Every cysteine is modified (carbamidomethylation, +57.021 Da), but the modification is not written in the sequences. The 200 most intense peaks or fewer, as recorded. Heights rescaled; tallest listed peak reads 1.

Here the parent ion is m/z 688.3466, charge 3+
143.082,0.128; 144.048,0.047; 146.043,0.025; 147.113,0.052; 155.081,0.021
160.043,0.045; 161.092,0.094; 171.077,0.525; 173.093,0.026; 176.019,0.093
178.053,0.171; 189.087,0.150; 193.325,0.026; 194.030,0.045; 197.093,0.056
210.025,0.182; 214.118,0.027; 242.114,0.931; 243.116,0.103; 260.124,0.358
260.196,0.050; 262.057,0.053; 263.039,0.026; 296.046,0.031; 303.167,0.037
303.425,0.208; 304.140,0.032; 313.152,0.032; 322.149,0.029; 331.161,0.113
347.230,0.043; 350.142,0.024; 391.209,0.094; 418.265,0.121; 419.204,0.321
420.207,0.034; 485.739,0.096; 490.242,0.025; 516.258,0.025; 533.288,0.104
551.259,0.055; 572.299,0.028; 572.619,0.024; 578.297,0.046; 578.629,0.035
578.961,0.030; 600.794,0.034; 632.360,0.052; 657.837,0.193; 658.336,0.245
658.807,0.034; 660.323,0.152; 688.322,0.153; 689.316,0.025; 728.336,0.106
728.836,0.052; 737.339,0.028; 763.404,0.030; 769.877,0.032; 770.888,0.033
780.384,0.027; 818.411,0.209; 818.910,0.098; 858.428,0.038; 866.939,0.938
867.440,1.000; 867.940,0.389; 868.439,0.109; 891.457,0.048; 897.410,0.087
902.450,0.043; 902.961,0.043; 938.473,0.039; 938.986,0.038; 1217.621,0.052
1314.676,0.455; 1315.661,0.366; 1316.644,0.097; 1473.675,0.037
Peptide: STAAPPSHPPTQQMVDASIK
Estimated probability: 0.99
Mods: none | Formula: C88H143N25O30S | Calculated monoisotopic mass: 2062.0153 Da | Error: +1.3 ppm | Matched intensity: 72% | Bonds covered: 15 of 19 | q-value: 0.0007 | Neutral mass: 2062.018 Da
Marked peaks: internal AA 143.082, y1+ 147.113, internal TA-H2O 155.081, a2+ 161.092, b2-H2O+ 171.077, internal TA 173.093, b2+ 189.087, b3-H2O+ 242.114, b3-H2O+ 13C 243.116, b3+ 260.124, y2+ 260.196, a4+ 303.167, internal PSH-H2O 304.140, b4-H2O+ 313.152, internal PSH 322.149, b4+ 331.161, y3+ 347.230, y4+ 418.265, internal PPSH 419.204, internal PPSH 13C 420.207, internal PPSHP 516.258, y5+ 533.288, y11-NH3++ 600.794, y6+ 632.360, y12++ 657.837, y12++ 13C 658.336, y7+ 763.404, y14++ 769.877, y15++ 818.411, y15++ 13C 818.910, y16-NH3++ 858.428, y16++ 866.939, y16++ 13C 867.440, y16++ 13C2 867.940, y16++ 13C3 868.439, y8+ 891.457, y17++ 902.450, y11+ 1217.621, y12+ 1314.676

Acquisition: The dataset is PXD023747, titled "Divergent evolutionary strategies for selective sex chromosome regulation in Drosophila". Derived from Drosophila virilis. The sample: treatment: FLAG pull-down of MSL2vir-FLAG; extract: anti-FLAG affinity purification, on-bead tryptic digest. Cleaved with trypsin. Spectra were recorded on Q Exactive HF using HCD fragmentation.